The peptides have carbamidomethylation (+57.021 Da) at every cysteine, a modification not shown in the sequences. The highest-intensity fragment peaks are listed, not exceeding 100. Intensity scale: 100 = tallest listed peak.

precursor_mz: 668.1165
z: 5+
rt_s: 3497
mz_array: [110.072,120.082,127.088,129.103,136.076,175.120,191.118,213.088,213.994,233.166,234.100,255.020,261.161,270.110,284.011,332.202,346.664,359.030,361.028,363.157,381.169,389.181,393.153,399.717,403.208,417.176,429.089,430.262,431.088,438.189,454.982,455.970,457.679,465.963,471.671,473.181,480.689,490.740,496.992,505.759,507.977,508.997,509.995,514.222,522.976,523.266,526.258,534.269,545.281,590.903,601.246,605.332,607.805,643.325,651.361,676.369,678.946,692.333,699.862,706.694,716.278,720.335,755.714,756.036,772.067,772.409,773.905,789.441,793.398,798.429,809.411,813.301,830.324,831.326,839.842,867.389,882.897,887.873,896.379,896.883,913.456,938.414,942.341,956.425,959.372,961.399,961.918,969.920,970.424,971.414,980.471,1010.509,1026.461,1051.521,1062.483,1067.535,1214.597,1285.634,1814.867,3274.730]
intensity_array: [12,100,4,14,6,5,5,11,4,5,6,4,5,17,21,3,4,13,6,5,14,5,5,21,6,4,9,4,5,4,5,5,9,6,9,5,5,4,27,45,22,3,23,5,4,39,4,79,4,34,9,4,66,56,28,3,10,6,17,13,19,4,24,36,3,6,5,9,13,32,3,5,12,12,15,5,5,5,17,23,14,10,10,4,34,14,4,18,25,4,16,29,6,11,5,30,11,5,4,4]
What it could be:
* GWHGYDNELM(ox)DMRGIFLAFGPDFKSNFR	low
* GWHGYDNELMDM(ox)RGIFLAFGPDFKSNFR	low
Positional isomers that this scan does not fully resolve.
Protein match: Glycerophosphocholine cholinephosphodiesterase ENPP6 (ENPP6, Q6UWR7)
Position in protein: 352-379
Annotation, taking the likeliest candidate:
* 110.072 = imm. H
* 120.082 = imm. F
* 136.076 = imm. Y
* 175.120 = y1
* 213.088 = int(PD)
* 233.166 = int(IF-CO)
* 261.161 = int(IF)
* 270.110 = int(GPD)
* 363.157 = b3-H2O
* 381.169 = b3
* 399.717 = y6++
* 417.176 = int(FGPD)
* 438.189 = b4
* 471.671 = b8-NH3++
* 473.181 = int(HGYD)
* 505.759 = y8++
* 523.266 = y4
* 534.269 = y9++
* 601.246 = b5
* 607.805 = y10++
* 643.325 = y11++
* 651.361 = y5
* 699.862 = y12++
* 706.694 = y18+++
* 716.278 = b6
* 755.714 = y19+++
* 793.398 = y20+++
* 798.429 = y6
* 813.301 = b7-NH3
* 830.324 = b7
* 831.326 = b14-NH3++
* 839.842 = b14++
* 887.873 = b15-NH3++
* 896.379 = b15++
* 896.883 = b15++ isotope
* 913.456 = y7
* 942.341 = b8-NH3
* 959.372 = b8
* 961.399 = b16-NH3++
* 969.920 = b16++
* 970.424 = b16++ isotope
* 1010.509 = y8
* 1026.461 = b17++
* 1067.535 = y9
* 1214.597 = y10
* 1285.634 = y11

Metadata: Derived from Homo sapiens. Digest: trypsin. Fragmentation: HCD.